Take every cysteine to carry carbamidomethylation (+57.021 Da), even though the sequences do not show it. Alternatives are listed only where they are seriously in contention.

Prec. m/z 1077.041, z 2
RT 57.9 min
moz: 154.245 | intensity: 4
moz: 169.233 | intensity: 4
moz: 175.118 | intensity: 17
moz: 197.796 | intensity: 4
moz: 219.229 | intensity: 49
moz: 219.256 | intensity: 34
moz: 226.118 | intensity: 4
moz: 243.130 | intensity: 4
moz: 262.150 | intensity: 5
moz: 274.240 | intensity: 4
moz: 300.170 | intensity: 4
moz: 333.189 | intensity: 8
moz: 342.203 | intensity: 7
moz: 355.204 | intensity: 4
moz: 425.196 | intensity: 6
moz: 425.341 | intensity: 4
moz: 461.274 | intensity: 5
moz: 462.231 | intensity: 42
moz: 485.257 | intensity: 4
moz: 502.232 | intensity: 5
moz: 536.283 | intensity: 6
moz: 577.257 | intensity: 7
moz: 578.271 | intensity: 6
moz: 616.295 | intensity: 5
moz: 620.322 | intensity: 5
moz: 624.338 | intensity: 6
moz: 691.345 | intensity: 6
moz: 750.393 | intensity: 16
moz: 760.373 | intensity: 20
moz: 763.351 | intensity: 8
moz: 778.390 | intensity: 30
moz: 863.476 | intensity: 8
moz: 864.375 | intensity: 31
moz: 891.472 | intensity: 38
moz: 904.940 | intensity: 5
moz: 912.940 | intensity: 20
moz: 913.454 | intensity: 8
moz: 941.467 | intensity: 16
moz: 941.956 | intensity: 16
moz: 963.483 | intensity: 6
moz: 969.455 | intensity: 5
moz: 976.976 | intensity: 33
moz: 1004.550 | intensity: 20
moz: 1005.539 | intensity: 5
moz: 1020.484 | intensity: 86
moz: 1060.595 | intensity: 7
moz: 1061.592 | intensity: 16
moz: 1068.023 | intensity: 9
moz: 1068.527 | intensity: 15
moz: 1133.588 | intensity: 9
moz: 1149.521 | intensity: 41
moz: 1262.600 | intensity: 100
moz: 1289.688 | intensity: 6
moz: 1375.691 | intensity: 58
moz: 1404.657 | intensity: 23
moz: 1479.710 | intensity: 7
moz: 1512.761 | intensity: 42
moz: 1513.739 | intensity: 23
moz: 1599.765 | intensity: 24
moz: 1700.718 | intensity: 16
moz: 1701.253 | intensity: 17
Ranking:
* ISAGPQSHILEGVTWDEASR (99%)
Calculated mass: 2152.0549 Da | Share of listed intensity explained: 69% | Backbone bonds with an ion: 16 of 19 | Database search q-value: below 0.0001 | Measured neutral mass: 2152.067 Da
Labelled peaks:
- y11, 1262.600
- y9, 1020.484
- y12, 1375.691
- y13, 1512.761
- y4, 462.231
- y10, 1149.521
- b9, 891.472
- y18²⁺, 976.976
- y7, 864.375
- b8, 778.390
- y14, 1599.765
- y16²⁺, 912.940
- b8-H2O, 760.373
- b10, 1004.550
- y1, 175.118
- y17²⁺, 941.467
- a8, 750.393
- precursor-NH3²⁺, 1068.527
- b11, 1133.588
- precursor-H2O²⁺, 1068.023
- a9, 863.476
- y6, 763.351
- y3, 333.189
- y5, 577.257
- b13, 1289.688
- b6-H2O, 536.283
- y2, 262.150
- int(VTWD), 502.232
- int(PQ), 226.118

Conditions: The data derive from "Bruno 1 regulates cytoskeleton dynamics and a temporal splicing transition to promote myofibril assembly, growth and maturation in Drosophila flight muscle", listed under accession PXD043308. Origin (species): Drosophila melanogaster. Protein digestion was performed with trypsin. How were the spectra acquired? On Q Exactive HF, using HCD.